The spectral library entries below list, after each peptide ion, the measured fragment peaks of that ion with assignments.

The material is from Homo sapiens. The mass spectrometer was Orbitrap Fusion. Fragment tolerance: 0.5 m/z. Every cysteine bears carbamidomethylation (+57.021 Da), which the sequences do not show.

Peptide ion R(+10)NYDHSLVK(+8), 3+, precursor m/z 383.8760
x=110.03, I=100, assignment=Imm-H
x=111.06, I=6
x=120.08, I=8
x=129.07, I=12
x=136.10, I=22, assignment=Imm-Y
x=137.11, I=83, assignment=y1-H2O
x=155.09, I=29, assignment=y1
x=167.04, I=6
x=173.07, I=12
x=185.09, I=7
x=201.08, I=11
x=218.12, I=5
x=225.13, I=9
x=235.11, I=6
x=236.04, I=6
x=254.14, I=11, assignment=y2
x=263.12, I=7, assignment=b2-H2O
x=281.08, I=12, assignment=b2
x=325.66, I=15
x=326.85, I=7
x=334.68, I=29
x=339.68, I=21, assignment=b5-H2O++
x=348.70, I=61, assignment=b5++
x=360.28, I=6
x=369.35, I=21
x=374.29, I=10
x=377.15, I=6
x=378.23, I=18
x=392.25, I=29, assignment=b6++
x=416.37, I=20
x=425.80, I=20
x=444.12, I=7, assignment=b3
x=461.14, I=5
x=487.28, I=10
x=519.24, I=7
x=541.16, I=8, assignment=b4-H2O
x=558.26, I=6
x=559.19, I=78, assignment=b4
x=560.20, I=20, assignment=b4 M+1
x=696.26, I=5, assignment=b5
Certainty: firm, 99%

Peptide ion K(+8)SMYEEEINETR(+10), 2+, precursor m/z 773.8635
x=136.09, I=20, assignment=Imm-Y
x=137.07, I=100
x=159.06, I=14
x=175.08, I=26
x=185.10, I=41, assignment=y1
x=206.08, I=18, assignment=b2-H2O
x=224.15, I=13, assignment=b2
x=244.07, I=14
x=269.12, I=13, assignment=y2-NH3
x=286.18, I=67, assignment=y2
x=355.17, I=16, assignment=b3
x=399.21, I=19
x=529.24, I=25, assignment=y4
x=530.28, I=14
x=537.66, I=15
x=547.18, I=16
x=587.43, I=20
x=642.30, I=33, assignment=y5
x=682.19, I=18
x=709.40, I=13
x=747.29, I=16
x=753.15, I=86
x=755.44, I=39
x=756.37, I=37
x=764.67, I=22, assignment=p-H2O++
x=765.37, I=21
x=771.37, I=30, assignment=y6
x=900.41, I=52, assignment=y7
x=901.33, I=28, assignment=y7 M+1
x=1011.47, I=15, assignment=y8-H2O
x=1029.42, I=79, assignment=y8
x=1030.40, I=33, assignment=y8 M+1
x=1192.48, I=86, assignment=y9
x=1193.44, I=59, assignment=y9 M+1
x=1323.53, I=59, assignment=y10
x=1324.57, I=36, assignment=y10 M+1
x=1392.48, I=15, assignment=y11-H2O
x=1410.49, I=97, assignment=y11
x=1411.51, I=70, assignment=y11 M+1
x=1412.35, I=15
Certainty: firm, 99%

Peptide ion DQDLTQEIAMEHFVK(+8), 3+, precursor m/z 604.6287
x=155.09, I=23, assignment=y1
x=201.12, I=35, assignment=y3++
x=209.05, I=14
x=227.09, I=27, assignment=b2-NH3
x=229.10, I=15
x=230.10, I=38
x=244.07, I=39, assignment=b2
x=249.08, I=14
x=258.08, I=18
x=277.08, I=15
x=282.03, I=14
x=312.05, I=14
x=324.09, I=14
x=342.09, I=34, assignment=b3-NH3
x=359.10, I=62, assignment=b3
x=360.10, I=16, assignment=b3 M+1
x=398.13, I=14
x=401.24, I=18, assignment=y3
x=441.17, I=15
x=469.11, I=14
x=538.25, I=40, assignment=y4
x=539.26, I=14, assignment=y4 M+1
x=545.25, I=14, assignment=a5
x=561.33, I=39
x=562.30, I=15
x=611.48, I=21, assignment=y10-H2O++
x=616.25, I=24
x=644.32, I=14
x=667.31, I=28, assignment=y5
x=715.24, I=17
x=798.34, I=43, assignment=y6
x=799.36, I=18, assignment=y6 M+1
x=869.40, I=100, assignment=y7
x=870.39, I=40, assignment=y7 M+1
x=871.38, I=15
x=982.56, I=48, assignment=y8
x=983.52, I=19, assignment=y8 M+1
x=1111.53, I=38, assignment=y9
x=1112.49, I=25, assignment=y9 M+1
x=1222.53, I=13, assignment=y10-NH3
Certainty: firm, 99%

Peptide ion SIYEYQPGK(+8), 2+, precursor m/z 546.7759
x=110.06, I=13
x=120.10, I=11
x=129.09, I=23
x=136.03, I=40, assignment=Imm-Y
x=137.08, I=21
x=155.04, I=17, assignment=y1
x=159.06, I=11
x=169.06, I=8
x=173.10, I=100, assignment=a2
x=174.10, I=11
x=175.11, I=8
x=184.03, I=6, assignment=b2-NH3
x=185.09, I=14
x=187.10, I=8
x=201.11, I=17, assignment=b2
x=212.14, I=14, assignment=y2
x=244.08, I=6
x=265.06, I=14
x=292.02, I=9
x=293.08, I=18
x=309.18, I=73, assignment=y3
x=310.16, I=9
x=312.14, I=6
x=329.18, I=20
x=330.12, I=7
x=419.26, I=6, assignment=y4-H2O
x=420.19, I=10, assignment=y4-NH3
x=456.13, I=6
x=473.19, I=8
x=495.42, I=9
x=499.26, I=8
x=597.60, I=6
x=600.30, I=8, assignment=y5
x=628.27, I=8, assignment=a5
x=729.33, I=10, assignment=y6
x=765.43, I=7
x=850.39, I=6
x=879.34, I=6
x=892.43, I=19, assignment=y7
x=893.40, I=9, assignment=y7 M+1
Certainty: firm, 99%

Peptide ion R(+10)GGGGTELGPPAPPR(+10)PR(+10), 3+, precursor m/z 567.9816
x=155.08, I=19
x=185.13, I=16, assignment=y1
x=215.12, I=23
x=230.17, I=18
x=248.12, I=52
x=249.11, I=23
x=282.16, I=22, assignment=y2
x=321.69, I=40, assignment=y5++
x=398.25, I=13, assignment=b9++
x=405.82, I=16, assignment=y7++
x=434.78, I=24
x=445.34, I=21
x=454.37, I=47, assignment=y8++
x=482.79, I=38, assignment=y9++
x=496.16, I=17, assignment=b6
x=539.42, I=21, assignment=y10++
x=562.07, I=35, assignment=p-H2O+++
x=597.31, I=21, assignment=a7
x=624.32, I=27, assignment=y5-H2O
x=625.21, I=73, assignment=b7
x=626.26, I=23, assignment=b7 M+1
x=642.37, I=37, assignment=y5
x=644.38, I=17
x=670.41, I=16
x=713.38, I=17, assignment=y6
x=738.30, I=14, assignment=b8
x=767.42, I=19
x=768.63, I=24, assignment=y16++
x=771.34, I=19
x=777.33, I=17, assignment=b9-H2O
x=792.45, I=31, assignment=y7-H2O
x=795.33, I=100, assignment=b9
x=796.37, I=39, assignment=b9 M+1
x=810.47, I=52, assignment=y7
x=811.46, I=15, assignment=y7 M+1
x=867.52, I=39
x=868.43, I=81
x=869.43, I=52
x=870.46, I=15
x=893.41, I=17
Certainty: firm, 99%